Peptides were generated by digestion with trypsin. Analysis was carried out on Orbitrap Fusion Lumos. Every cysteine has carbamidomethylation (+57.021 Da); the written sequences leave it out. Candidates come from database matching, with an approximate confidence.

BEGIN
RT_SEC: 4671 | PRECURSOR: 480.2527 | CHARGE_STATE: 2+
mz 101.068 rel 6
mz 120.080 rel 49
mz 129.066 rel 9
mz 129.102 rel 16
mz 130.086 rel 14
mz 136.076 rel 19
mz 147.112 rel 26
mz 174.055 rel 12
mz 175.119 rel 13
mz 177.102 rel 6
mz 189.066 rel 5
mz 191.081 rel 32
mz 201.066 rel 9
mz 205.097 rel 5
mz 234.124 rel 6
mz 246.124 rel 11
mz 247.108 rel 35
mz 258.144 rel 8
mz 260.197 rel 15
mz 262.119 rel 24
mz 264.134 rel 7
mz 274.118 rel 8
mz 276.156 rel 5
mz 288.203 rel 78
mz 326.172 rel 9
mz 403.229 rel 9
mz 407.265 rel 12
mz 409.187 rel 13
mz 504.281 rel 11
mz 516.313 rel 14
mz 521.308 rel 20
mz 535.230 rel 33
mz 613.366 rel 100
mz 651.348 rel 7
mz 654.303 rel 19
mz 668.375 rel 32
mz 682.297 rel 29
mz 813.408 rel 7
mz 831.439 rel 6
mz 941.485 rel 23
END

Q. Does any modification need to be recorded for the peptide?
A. No, none to report.

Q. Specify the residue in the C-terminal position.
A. K, that is, lysine.

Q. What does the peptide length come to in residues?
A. Peptide length = 7 residues.

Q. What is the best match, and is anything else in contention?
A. QYFNFLK - high

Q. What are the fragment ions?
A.
120.080	imm(F)
129.102	y1-H2O
130.086	y1-NH3
136.076	imm(Y)
147.112	y1
234.124	internal FN-CO
260.197	y2
262.119	internal FN
264.134	a2
274.118	b2-H2O
407.265	y3
409.187	internal FNF
504.281	y4-NH3
521.308	y4
535.230	b4-H2O
651.348	y5-NH3
668.375	y5
682.297	b5-H2O
831.439	y6

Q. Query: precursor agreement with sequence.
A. From the calculated m/z, 480.2529, an error of -0.4 ppm follows.

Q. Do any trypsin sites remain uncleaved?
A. No.

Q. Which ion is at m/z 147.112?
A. m/z: 147.112 | Ion: y1 | Description: the last residue (K), charge 1+

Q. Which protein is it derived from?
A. CHK kinase-like domain-containing protein (g.38513, A0A1B6F250, Cuerna arida), residues 395 to 401.